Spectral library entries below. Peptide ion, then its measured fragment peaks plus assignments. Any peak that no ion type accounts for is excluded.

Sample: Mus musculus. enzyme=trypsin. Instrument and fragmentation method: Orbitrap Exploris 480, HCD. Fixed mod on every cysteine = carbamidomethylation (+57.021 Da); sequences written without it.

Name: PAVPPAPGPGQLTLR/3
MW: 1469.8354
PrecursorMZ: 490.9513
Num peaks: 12
169.098 39 b2
175.119 51 y1
268.165 32 b3
365.221 54 b4
392.737 56 y7²⁺
469.772 37 y9²⁺
505.312 38 a6
533.308 78 b6
687.414 86 y6
784.466 70 y7
841.485 100 y8
938.544 39 y9
Confidence in the match: 0.99

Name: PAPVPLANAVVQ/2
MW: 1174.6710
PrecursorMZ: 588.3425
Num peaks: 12
130.050 53 y1-NH3
147.076 100 y1
169.098 19 b2
229.120 15 y2-NH3
246.145 49 y2
266.150 20 b3
347.206 19 b4-H2O
365.219 29 b4
575.356 12 b6
646.387 22 b7
760.435 22 b8
831.468 36 b9
Confidence in the match: 0.99

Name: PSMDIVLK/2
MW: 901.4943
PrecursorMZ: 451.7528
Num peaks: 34
129.102 63 y1-H2O
130.086 59 y1-NH3
147.113 83 y1
157.097 57 a2
167.081 13 b2-H2O
185.092 40 b2
185.165 11 int. IV-CO
191.085 8 int. SM-CO
201.123 16 int. DI-CO
213.160 12 int. IV
219.079 12 int. SM
229.118 16 int. DI
242.186 11 y2-H2O
247.075 14 int. MD
260.197 67 y2
298.122 8 b3-H2O
316.133 7 b3
328.186 16 int. DIV
334.106 88 int. SMD
359.265 31 y3
360.158 35 int. MDI
413.148 9 b4-H2O
431.159 100 b4
447.191 63 int. SMDI
459.226 16 int. MDIV
472.349 20 y4
516.248 29 a5
526.230 11 b5-H2O
544.242 44 b5
587.376 16 y5
615.318 9 a6
643.311 10 b6
718.415 24 y6
805.448 82 y7
Confidence in the match: 0.99

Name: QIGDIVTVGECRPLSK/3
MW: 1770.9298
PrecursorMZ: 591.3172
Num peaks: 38
129.102 23 y1-H2O
130.086 9 y1-NH3
147.113 12 y1
173.128 36 int. VT-CO
183.113 7 int. VT-H2O
185.164 7 int. IV-CO
201.123 22 int. VT
213.159 5 int. IV
214.155 37 a2
224.139 6 b2-H2O
225.123 14 b2-NH3
234.145 11 y2
240.134 6 int. TVG-H2O
242.150 4 b2
258.144 6 int. TVG
286.139 21 int. IGD
396.187 25 b4-H2O
397.171 24 b4-NH3
444.282 9 y4
473.742 15 y8²⁺
503.202 6 int. GECR
509.271 24 b5-H2O
523.276 15 y9²⁺
573.800 23 y10²⁺
585.319 6 p-H2O³⁺
600.382 4 y5
608.341 14 b6-H2O
623.334 14 y11²⁺
709.387 7 b7-H2O
760.412 26 y6
765.899 5 y14²⁺
889.455 11 y7
928.466 7 y8-H2O
929.454 9 y8-NH3
946.476 100 y8
1045.544 34 y9
1146.592 43 y10
1245.662 7 y11
Confidence in the match: 0.99